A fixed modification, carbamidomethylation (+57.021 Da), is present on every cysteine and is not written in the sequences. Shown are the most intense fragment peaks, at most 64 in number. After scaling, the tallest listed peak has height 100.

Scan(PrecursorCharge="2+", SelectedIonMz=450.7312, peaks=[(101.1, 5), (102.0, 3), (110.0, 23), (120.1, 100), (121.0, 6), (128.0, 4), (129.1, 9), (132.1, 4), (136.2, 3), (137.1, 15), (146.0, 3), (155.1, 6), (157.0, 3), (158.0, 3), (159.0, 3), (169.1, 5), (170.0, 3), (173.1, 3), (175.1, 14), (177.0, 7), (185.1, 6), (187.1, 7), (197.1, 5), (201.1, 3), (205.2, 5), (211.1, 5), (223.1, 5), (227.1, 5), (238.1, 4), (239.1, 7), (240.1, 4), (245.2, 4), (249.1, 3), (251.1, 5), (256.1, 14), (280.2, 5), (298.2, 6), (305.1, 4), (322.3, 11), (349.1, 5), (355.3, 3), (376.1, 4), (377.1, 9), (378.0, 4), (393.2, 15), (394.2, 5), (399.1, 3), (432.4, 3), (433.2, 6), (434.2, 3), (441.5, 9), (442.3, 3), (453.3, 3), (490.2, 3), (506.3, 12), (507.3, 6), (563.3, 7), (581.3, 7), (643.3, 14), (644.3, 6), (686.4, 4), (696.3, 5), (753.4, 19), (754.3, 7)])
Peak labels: 137.1 [y1-H2O], 155.1 [y1], 177.0 [a2], 187.1 [b2-H2O], 205.2 [b2], 238.1 [y2-H2O], 256.1 [y2], 355.3 [y3], 377.1 [y7(2+)], 441.5 [parent-H2O(2+)], 563.3 [y5-H2O], 581.3 [y5], 696.3 [y6], 753.4 [y7], 754.3 [y7 isotope]
Sequence: FGDEPVTK[+8.0142]
Conf.: 99%
Formula: C34[13C]6H61N7[15N]2O14; Precursor mass error: -0.2 ppm; Explained intensity: 25%; Bonds covered: 6 of 7; Species: Homo sapiens; Observed mass: 899.448 Da; Stretches of unproven order: E4-P5

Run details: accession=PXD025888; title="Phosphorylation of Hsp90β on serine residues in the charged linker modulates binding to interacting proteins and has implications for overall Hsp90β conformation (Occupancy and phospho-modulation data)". The biological source of the sample is Homo sapiens. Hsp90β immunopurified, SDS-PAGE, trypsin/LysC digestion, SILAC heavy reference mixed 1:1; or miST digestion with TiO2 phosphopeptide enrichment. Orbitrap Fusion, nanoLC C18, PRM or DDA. Mass spectrometer: Orbitrap Fusion. Expect fragment mass errors of up to 0.5 m/z.